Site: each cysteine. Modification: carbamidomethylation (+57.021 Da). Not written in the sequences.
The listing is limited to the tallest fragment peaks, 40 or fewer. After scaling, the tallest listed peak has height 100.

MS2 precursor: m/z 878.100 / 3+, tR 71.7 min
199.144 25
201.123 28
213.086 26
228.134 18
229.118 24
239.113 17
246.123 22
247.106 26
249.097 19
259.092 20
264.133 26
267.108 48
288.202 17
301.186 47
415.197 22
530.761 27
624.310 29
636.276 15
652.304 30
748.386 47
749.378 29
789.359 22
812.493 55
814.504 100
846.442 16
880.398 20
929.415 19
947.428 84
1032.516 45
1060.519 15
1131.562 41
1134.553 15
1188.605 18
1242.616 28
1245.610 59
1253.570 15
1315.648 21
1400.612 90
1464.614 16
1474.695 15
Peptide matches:
- HESGQIHTGLVTQPNGEVSVNDSVK	good, 90%
Modified residues: none; Matched intensity: 37%; Bonds covered: 6 of 24; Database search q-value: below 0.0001; Measured neutral mass: 2631.278 Da
Fragment matches: y7 (748.386); b2 (267.108); b6 (652.304); b7 (789.359); b9 (947.428); b10 (1060.519); b10++ (530.761); y22-NH3++ (1131.562); b2-H2O (249.097); b9-H2O (929.415); b12-H2O (1242.616); a2 (239.113); a6 (624.310); a10 (1032.516)

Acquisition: In terms of species, the sample is from Schistosoma mansoni. Recorded for this sample: material: male posterior third (back end); time: adult, 45 days after mouse infection; sex: male. Protease used: trypsin.